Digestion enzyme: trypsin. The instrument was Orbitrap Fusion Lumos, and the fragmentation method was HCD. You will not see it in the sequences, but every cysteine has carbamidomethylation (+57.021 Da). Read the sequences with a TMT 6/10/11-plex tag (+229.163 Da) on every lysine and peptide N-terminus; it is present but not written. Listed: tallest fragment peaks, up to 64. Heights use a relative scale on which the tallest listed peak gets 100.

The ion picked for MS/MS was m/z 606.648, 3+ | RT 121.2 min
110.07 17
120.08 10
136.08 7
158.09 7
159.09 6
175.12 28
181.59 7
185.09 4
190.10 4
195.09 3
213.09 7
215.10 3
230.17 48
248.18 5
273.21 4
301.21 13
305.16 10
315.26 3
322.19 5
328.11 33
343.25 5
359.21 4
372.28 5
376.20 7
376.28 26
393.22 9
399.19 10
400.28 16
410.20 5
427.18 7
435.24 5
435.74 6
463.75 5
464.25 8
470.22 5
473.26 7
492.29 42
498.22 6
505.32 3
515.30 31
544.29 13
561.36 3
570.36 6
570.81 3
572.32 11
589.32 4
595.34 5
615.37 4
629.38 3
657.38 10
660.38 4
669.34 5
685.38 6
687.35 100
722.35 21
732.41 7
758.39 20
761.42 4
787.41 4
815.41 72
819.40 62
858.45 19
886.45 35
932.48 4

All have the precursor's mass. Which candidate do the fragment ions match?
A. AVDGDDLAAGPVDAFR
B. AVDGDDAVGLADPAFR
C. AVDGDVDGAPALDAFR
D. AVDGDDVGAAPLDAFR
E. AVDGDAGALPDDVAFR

Answer: E
Matching the b and y ions to the spectrum gives 8 for A, 9 for B, 8 for C, 8 for D and 16 for E.

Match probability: 0.99
Peaks accounted for: y1 (175.12) | y2 (322.19) | y3 (393.22) | y4 (492.29) | y6 (722.35) | y7 (819.40) | y7++ (410.20) | y8 (932.48) | b1 (301.21) | b2 (400.28) | b3 (515.30) | b4 (572.32) | b5 (687.35) | b6 (758.39) | b7 (815.41) | b8 (886.45) | y1-NH3 (158.09) | y2-NH3 (305.16) | y3-NH3 (376.20) | b5-H2O (669.34) | a1 (273.21) | a2 (372.28) | a7 (787.41) | a8 (858.45) | int. PD-CO (185.09) | int. PD (213.09) | int. VD (215.10) | int. PDD (328.11) | int. PDDV (427.18) | int. PDDVA (498.22) | imm(F) (120.08) | whole tag (230.17)